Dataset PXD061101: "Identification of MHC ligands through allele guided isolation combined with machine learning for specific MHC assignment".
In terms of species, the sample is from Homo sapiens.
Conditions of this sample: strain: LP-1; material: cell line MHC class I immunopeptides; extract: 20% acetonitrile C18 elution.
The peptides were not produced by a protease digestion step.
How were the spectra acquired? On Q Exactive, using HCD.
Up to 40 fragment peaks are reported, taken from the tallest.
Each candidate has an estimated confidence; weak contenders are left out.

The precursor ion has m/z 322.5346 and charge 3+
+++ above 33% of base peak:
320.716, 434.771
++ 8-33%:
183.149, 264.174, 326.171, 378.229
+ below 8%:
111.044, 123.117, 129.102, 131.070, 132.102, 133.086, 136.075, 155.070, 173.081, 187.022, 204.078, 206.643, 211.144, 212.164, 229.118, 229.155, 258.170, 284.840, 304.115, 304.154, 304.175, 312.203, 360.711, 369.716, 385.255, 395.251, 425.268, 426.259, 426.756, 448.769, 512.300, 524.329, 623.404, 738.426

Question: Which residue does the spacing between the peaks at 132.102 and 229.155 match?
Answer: The step is 97.053; proline (P) has residue mass 97.053 and matches it.

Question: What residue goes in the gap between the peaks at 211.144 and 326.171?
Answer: A residue mass of 115.027, that of aspartate (D), matches the observed gap of 115.027.

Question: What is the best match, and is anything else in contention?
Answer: PIDVRRPL (prob. 99%)

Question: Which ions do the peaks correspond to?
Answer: y1 at 132.102; a2 at 183.149; b2 at 211.144; internal-ID at 229.118; y2 at 229.155; y5-NH3 2+ at 312.203; y5 2+ at 320.716; b3 at 326.171; b6-NH3 2+ at 360.711; y6-NH3 2+ at 369.716; y6 2+ at 378.229; y3 at 385.255; y7-NH3 2+ at 426.259; y7 2+ at 434.771; y4-NH3 at 524.329; y5-NH3 at 623.404; y6-NH3 at 738.426